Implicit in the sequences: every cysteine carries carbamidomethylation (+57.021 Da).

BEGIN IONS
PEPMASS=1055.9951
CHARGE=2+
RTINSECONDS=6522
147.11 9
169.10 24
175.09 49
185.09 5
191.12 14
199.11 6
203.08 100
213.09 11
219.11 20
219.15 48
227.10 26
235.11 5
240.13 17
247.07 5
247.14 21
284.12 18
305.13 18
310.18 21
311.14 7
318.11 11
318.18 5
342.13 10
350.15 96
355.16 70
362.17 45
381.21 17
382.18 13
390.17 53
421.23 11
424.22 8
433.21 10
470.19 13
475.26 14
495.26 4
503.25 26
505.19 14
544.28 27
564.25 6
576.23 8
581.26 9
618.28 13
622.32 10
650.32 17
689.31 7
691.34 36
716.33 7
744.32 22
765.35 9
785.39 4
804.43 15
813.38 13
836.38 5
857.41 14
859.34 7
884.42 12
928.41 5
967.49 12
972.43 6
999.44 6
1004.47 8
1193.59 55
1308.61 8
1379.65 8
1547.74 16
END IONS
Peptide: MAFVDPAADPEYIFYAYK
Confidence: secure
Modifications: none
Molecular formula: C102H139N19O28S
Theoretical neutral mass: 2109.9758 Da
Precursor mass error: -0.1 ppm
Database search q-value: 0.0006
Organism: Staphylococcus aureus
Ion assignments: y(1) (147.11); a(2) (175.09); b(2) (203.08); internal PAA (240.13); internal DPA (284.12); y(2) (310.18); internal AFV (318.18); internal DPE (342.13); b(3) (350.15); internal DPAA (355.16); internal FVD (362.17); y(3) (381.21); internal FYA (382.18); internal PEY (390.17); internal YIF (424.22); internal AFVD (433.21); internal IFYA (495.26); internal PEYI (503.25); internal DPEY (505.19); y(4) (544.28); b(5) (564.25); internal PAADPE (581.26); internal PEYIF (650.32); y(5) (691.34); y(6) (804.43); internal PEYIFY (813.38); y(7) (967.49); y(9) (1193.59); y(10) (1308.61); y(11) (1379.65); y(13) (1547.74)

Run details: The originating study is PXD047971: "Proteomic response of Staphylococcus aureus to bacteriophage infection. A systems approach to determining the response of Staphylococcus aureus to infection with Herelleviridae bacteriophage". The sample was obtained from Staphylococcus aureus. The sample: strain: SA191REV (sequence type 239); material: cells; medium: LB. Digest: trypsin. The data come from Q Exactive HF.